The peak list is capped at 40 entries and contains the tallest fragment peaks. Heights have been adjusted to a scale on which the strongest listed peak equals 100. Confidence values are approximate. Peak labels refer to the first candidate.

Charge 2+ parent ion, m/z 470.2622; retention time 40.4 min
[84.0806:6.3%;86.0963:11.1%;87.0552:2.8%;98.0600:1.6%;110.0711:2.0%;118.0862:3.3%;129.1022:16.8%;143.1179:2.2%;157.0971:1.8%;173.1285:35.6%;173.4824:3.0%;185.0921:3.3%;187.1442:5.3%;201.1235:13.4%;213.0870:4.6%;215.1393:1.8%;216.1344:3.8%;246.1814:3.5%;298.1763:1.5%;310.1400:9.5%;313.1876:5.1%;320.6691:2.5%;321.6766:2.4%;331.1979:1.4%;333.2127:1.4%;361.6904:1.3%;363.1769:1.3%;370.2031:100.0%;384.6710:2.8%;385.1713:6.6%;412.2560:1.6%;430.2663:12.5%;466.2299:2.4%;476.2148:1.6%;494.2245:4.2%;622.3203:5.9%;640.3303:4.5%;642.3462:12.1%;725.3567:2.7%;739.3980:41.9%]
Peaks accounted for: y1 = 118.0862 | y2 = 246.1814 | y3 = 333.2127 | y4 = 430.2663 | y6 = 642.3462 | y6^2 = 321.6766 | y7 = 739.3980 | y7^2 = 370.2031 | b2 = 201.1235 | b3 = 298.1763 | y4-H2O = 412.2560 | y7-NH3^2 = 361.6904 | a2 = 173.1285 | internal-PS-CO = 157.0971 | internal-PS = 185.0921 | internal-PD = 213.0870 | internal-SK = 216.1344 | internal-PPD = 310.1400 | internal-PSK = 313.1876 | internal-PPDPS = 494.2245 | internal-PPDPSK = 622.3203 | imm K-NH3 = 84.0806 | imm L/I = 86.0963
Shortlist: {"SLPPDPSKV": "99%"}
Precursor mass error: +2.7 ppm
Matched intensity: 82%
Bond coverage: 6 of 8
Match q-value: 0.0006
Organism: Homo sapiens
Residues whose order the peaks leave open: S1-L2, P4-D5

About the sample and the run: Sample organism: Homo sapiens. Experimental condition: run type: fraction series; strain: SK-N-MC expressing HLA-A*02:01; material: cells; health: Ewing sarcoma; treatment: interferon gamma; dose: 100 IU/mL; time: 24 h; extract: HLA class I peptides (bb7.2 immunoprecipitation); fraction: 1. Enzyme: none (no digestion step). Setup: Orbitrap Fusion, HCD.